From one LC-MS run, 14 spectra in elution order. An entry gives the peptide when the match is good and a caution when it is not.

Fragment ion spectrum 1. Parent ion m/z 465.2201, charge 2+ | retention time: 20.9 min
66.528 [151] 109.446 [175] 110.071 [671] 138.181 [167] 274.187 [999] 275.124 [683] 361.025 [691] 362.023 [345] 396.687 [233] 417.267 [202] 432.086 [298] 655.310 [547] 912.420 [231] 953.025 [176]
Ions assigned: y2 = 274.187 | y5 = 655.310 | y6++ = 396.687 | b2 = 275.124 | imm H = 110.071
Peptide candidates:
1) HHHEDVR (prob. 65%)

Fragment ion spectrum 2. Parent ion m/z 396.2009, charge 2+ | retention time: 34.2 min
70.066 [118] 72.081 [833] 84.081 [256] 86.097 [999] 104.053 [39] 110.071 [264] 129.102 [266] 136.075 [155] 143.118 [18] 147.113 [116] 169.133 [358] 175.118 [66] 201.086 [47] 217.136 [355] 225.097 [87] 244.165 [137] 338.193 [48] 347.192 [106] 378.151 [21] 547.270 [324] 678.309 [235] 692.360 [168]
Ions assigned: y1 = 147.113 | y3 = 347.192 | y5 = 547.270 | y6 = 678.309 | y1-H2O = 129.102 | a2 = 217.136 | int AE = 201.086 | imm K-NH3 = 84.081 | imm L/I = 86.097 | imm M = 104.053
Peptide candidates:
1) IMAEAEK (prob. 85%)
Precursor mass error: -2.8 ppm | Explained intensity: 55% | Bonds covered: 4 of 6 | Protein: Small ribosomal subunit protein uS17 (rpsQ, A0A1L7N6I2) | Residues: 2-8 | Stretches of unproven order: A3-E4, A5-E6

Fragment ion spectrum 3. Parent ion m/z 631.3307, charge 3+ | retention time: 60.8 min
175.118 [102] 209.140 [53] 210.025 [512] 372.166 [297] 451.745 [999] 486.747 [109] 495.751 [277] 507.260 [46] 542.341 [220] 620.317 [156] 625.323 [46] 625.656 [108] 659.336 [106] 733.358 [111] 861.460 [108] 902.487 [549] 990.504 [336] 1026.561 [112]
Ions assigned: none made
Peptide candidates: not identified

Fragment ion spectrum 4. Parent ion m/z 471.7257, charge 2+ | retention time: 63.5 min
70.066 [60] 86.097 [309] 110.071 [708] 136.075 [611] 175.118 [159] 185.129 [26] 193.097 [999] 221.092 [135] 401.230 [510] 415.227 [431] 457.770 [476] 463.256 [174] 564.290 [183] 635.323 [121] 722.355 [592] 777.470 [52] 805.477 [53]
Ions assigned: y1 = 175.118 | y4 = 564.290 | y5 = 635.323 | y6 = 722.355 | b2 = 221.092 | a2 = 193.097 | imm Y = 136.075
Peptide candidates:
1) GYSANQFR (prob. 95%)
Precursor mass error: +1.4 ppm | Explained intensity: 50% | Bonds covered: 4 of 7 | Protein: DNA-binding transcriptional dual regulator (fnrA, Q88F34) | Residues: 180-187 | Stretches of unproven order: G1-Y2, N5-F7

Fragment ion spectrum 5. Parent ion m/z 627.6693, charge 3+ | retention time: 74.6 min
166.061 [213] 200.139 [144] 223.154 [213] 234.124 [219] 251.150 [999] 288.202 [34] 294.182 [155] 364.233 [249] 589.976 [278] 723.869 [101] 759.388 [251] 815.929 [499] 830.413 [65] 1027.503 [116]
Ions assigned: y2 = 294.182 | y7 = 830.413 | y14++ = 723.869 | y15++ = 759.388 | y16++ = 815.929 | y17+++ = 589.976 | b2 = 251.150 | b3 = 364.233 | a2 = 223.154 | int AK = 200.139
Peptide candidates:
1) LHLASTGATAKDNVAHFK (prob. 90%)
Precursor mass error: -2.3 ppm | Explained intensity: 84% | Bonds covered: 6 of 17 | Protein: Mannose/glucose ABC transporter-ATP binding subunit (gtsD, Q88P35) | Residues: 365-382 | Stretches of unproven order: S5-K11, D12-H16, F17-K18

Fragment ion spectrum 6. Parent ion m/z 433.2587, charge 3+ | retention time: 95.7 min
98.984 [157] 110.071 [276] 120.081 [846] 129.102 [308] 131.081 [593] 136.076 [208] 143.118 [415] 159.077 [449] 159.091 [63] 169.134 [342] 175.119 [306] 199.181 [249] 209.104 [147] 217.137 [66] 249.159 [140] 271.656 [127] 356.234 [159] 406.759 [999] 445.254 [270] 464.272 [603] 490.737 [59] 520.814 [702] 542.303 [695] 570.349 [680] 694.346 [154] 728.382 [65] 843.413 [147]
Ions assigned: y1 = 175.119 | y6++ = 356.234 | y7++ = 406.759 | y8++ = 464.272 | y9++ = 520.814 | y10++ = 570.349 | b2 = 159.077 | a2 = 131.081
Peptide candidates:
1) SAVLDTPVAIRR (prob. 98%)
Precursor mass error: +2.2 ppm | Explained intensity: 49% | Bonds covered: 6 of 11 | Protein: Regulatory protein RecX (recX, Q88ME3) | Residues: 2-13 | Stretches of unproven order: S1-A2, P7-R11

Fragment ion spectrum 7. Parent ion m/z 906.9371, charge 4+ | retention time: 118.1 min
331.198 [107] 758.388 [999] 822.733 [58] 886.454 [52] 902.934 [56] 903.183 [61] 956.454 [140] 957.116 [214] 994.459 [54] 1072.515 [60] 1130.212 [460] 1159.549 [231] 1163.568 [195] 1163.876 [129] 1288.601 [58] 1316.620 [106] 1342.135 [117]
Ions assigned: y3 = 331.198 | y7 = 758.388 | y8 = 886.454 | y9 = 1072.515 | y10 = 1159.549 | y11 = 1288.601 | y23++ = 1342.135 | y30+++ = 1130.212 | b22+++ = 822.733 | b25+++ = 956.454
Peptide candidates:
1) HVGGTTFLEPVGHRQEKGDYQESWQPQAMSPK (prob. 90%)
Precursor mass error: -0.6 ppm | Explained intensity: 74% | Bonds covered: 8 of 31 | Protein: Formate-dependent phosphoribosylglycinamide formyltransferase (purT, Q88MW1) | Residues: 211-242 | Stretches of unproven order: H1-V2, G3-E9, P10-Q21, P26-M29, S30-K32

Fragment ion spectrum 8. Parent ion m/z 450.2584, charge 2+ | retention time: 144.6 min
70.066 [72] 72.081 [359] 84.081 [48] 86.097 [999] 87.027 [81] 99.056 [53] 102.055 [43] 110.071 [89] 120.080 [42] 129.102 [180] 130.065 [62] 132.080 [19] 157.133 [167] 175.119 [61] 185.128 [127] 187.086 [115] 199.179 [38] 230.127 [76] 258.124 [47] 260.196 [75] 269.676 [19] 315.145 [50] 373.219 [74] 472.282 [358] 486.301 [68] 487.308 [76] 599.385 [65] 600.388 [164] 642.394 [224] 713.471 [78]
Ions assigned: y1 = 175.119 | y6 = 642.394 | b2 = 258.124 | b3 = 315.145 | a2 = 230.127 | imm P = 70.066 | imm L/I = 86.097
Peptide candidates:
1) AWGLPISR (prob. 60%)

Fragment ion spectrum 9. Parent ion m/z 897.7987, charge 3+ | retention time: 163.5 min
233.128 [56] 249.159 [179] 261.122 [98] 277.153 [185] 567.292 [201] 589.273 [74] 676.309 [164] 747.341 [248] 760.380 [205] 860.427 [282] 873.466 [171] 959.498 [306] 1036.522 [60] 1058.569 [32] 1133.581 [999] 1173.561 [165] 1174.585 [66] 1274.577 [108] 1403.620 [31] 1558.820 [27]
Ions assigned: none made
Peptide candidates: not identified

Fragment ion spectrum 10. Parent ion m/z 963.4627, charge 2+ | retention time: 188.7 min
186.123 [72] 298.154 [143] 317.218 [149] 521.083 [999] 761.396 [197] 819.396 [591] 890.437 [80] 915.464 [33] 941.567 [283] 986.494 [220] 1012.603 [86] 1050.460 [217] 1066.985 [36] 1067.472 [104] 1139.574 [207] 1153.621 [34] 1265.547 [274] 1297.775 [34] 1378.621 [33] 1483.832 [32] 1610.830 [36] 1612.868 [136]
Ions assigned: none made
Peptide candidates: not identified
Part of the spectrum fits: WKEGEATLAPSLDLVGKI, charge 2, m/z 964.03; its peaks: y3 = 317.218 | b8 = 915.464 | y9 = 941.567 | b9 = 986.494 | y10 = 1012.603 | y13 = 1297.775 | y15 = 1483.832

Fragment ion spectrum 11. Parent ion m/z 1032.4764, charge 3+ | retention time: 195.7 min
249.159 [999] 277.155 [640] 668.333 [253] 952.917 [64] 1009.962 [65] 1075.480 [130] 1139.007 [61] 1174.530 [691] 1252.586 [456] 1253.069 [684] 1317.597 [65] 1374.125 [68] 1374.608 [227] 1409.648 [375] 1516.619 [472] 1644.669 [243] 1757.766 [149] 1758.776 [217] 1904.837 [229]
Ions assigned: y5 = 668.333 | y12 = 1516.619 | y13 = 1644.669 | y14 = 1757.766 | y15 = 1904.837 | y15++ = 952.917 | y18++ = 1139.007 | y19++ = 1174.530 | y21++ = 1252.586 | y23++ = 1374.125 | y24++ = 1409.648 | b2 = 277.155 | a2 = 249.159 | y14 isotope = 1758.776
Peptide candidates:
1) IYANEGVAQMLFLQSDEEC[Carbamidomethyl]EVSYKDR picked at isotope +1 (prob. 90%)
Explained intensity: 81% | Bonds covered: 10 of 25 | Stretches of unproven order: I1-Y2, N4-E5, G6-V7, Q9-L11, S15-V21, S22-R26

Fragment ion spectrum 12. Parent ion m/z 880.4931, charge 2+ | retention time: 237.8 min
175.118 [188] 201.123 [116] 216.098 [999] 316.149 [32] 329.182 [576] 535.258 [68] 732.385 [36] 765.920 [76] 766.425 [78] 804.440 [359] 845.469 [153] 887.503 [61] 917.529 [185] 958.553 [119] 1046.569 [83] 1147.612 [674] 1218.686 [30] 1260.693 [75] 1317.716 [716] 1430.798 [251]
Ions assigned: none made
Peptide candidates: unassigned

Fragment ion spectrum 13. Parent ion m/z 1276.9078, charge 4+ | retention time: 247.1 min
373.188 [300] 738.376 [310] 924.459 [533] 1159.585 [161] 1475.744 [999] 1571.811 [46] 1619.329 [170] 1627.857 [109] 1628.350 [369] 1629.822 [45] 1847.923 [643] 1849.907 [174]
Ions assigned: none made
Peptide candidates: unassigned

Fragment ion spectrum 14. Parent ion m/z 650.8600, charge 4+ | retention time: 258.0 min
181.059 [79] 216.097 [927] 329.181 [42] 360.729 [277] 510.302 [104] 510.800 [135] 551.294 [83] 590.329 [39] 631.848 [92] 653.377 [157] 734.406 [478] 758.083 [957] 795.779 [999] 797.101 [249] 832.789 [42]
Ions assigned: y5++ = 360.729 | y8++ = 510.302 | y11++ = 631.848 | y17+++ = 653.377 | y19+++ = 734.406 | y20+++ = 758.083 | y21+++ = 795.779 | b2 = 216.097 | b3 = 329.181
Peptide candidates:
1) SQLANEVIVLRDGADALDYLLRR (prob. 90%)
Precursor mass error: +1.0 ppm | Explained intensity: 87% | Bonds covered: 7 of 22 | Protein: Response regulator receiver protein (PP_2355, Q88KD5) | Residues: 25-47 | Stretches of unproven order: S1-Q2, N5-E6, V7-D12, G13-D15, A16-D18, Y19-R23

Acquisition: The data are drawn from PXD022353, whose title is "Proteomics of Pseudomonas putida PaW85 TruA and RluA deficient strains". Sample from Pseudomonas putida KT2440. Sample conditions: strain: PaW85 (KT2440 isogenic); material: whole cells; genotype: rluA deletion; medium: M9 glucose + casamino acids; time: mid-log phase. enzyme=trypsin. For these measurements the instrument was LTQ Orbitrap XL.